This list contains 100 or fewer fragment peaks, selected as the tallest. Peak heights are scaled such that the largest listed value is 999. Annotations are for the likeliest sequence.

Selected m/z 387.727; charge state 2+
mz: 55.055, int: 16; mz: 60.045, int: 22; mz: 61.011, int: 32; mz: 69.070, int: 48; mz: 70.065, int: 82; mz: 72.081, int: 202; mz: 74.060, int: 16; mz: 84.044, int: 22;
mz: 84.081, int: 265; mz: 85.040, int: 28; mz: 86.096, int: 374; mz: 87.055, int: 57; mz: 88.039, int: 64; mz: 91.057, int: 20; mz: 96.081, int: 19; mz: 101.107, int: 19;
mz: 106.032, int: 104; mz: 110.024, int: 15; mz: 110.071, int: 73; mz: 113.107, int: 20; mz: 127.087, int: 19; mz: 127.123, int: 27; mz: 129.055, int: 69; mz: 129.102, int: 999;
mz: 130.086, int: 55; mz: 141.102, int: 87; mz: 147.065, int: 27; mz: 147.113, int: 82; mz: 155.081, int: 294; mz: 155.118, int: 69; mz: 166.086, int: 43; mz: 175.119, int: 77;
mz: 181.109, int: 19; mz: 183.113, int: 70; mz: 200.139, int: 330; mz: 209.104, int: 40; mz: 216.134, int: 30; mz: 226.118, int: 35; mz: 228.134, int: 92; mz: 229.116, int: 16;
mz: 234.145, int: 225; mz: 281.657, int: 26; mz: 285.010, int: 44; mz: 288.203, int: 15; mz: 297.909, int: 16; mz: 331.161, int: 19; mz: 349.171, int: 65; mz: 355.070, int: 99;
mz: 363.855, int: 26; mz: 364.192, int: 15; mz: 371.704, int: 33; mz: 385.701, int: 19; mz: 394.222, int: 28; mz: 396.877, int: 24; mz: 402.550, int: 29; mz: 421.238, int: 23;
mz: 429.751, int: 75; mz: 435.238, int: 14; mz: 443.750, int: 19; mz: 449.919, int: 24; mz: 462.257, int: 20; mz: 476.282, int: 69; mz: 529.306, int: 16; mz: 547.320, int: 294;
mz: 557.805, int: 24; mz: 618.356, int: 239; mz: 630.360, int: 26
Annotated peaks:
60.045 → immonium S
72.081 → immonium V
74.060 → immonium T
86.096 → immonium L/I
129.102 → a(1)
175.119 → y(1)
200.139 → a(2)
228.134 → b(2)
288.203 → y(2)
331.161 → int AAST
476.282 → y(4)
529.306 → y(5)-H2O
547.320 → y(5)
618.356 → y(6)
Proposed peptide: (cam)-VAASTLR
Assignment confidence: 85%
Other possibilities: other, probability 15%
Elemental formula: C32H59N11O11 | Calculated mass: 773.4396 Da | Bonds covered: 5 of 6 | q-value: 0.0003 | Protein's organism: Helicobacter pylori

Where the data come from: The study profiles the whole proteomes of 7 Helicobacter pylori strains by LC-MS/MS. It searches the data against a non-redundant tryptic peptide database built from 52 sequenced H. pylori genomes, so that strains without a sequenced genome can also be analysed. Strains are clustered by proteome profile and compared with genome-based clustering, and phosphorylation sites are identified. Sample details: organism: Helicobacter pylori. Digested with trypsin.